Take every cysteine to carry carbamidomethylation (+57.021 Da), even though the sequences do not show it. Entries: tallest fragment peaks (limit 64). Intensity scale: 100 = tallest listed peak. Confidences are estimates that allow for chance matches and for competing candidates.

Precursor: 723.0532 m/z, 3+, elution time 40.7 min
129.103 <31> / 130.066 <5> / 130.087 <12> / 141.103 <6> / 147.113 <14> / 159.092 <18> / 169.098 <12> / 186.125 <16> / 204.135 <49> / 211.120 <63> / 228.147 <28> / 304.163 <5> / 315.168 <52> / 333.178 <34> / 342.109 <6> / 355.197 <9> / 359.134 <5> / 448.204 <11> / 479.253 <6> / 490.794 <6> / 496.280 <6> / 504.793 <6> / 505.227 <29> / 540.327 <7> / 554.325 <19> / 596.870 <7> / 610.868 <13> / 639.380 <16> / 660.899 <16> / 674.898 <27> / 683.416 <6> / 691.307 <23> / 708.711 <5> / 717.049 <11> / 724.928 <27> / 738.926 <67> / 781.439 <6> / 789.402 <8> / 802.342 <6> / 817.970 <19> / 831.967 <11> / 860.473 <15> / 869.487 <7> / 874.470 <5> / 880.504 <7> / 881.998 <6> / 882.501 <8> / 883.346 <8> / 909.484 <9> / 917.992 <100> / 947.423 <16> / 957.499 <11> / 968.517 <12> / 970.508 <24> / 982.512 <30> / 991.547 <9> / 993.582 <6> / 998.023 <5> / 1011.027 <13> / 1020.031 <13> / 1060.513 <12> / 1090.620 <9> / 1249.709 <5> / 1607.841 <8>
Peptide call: ARPGGNRVTVVLGAQWGDEGK
Probability correct: 99%
Formula: C93H151N31O29
Monoisotopic mass: 2166.1294 Da
Intensity explained: 76%
Species: Homo sapiens
Neutral mass: 2166.138 Da
Residues whose order the peaks leave open: A1-R2, P3-R7, V8-V10
Fragment matches: 917.99 (b18++) | 738.93 (b15++) | 211.12 (b2-NH3) | 315.17 (y3-H2O) | 204.14 (y2) | 333.18 (y3) | 129.10 (y1-H2O) | 982.51 (b19++) | 505.23 (y5) | 228.15 (b2) | 674.90 (b14++) | 970.51 (y19++) | 691.31 (y6) | 554.33 (b11++) | 159.09 (immonium W) | 186.13 (y2-H2O) | 947.42 (y9) | 639.38 (b13++) | 860.47 (b17++) | 147.11 (y1) | 610.87 (b12++) | 1011.03 (b20++) | 130.09 (y1-NH3) | 1060.51 (y10) | 831.97 (b16++) | 448.20 (y4) | 717.05 (precursor-H2O+++) | 355.20 (b7++) | 1090.62 (b11-NH3) | 991.55 (b10-NH3) | 504.79 (b10++) | 802.34 (y7-NH3) | 496.28 (b10-NH3++) | 359.13 (internal-WGD)

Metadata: Species: Homo sapiens. The proteins were cleaved with trypsin. MS/MS fragmentation: HCD.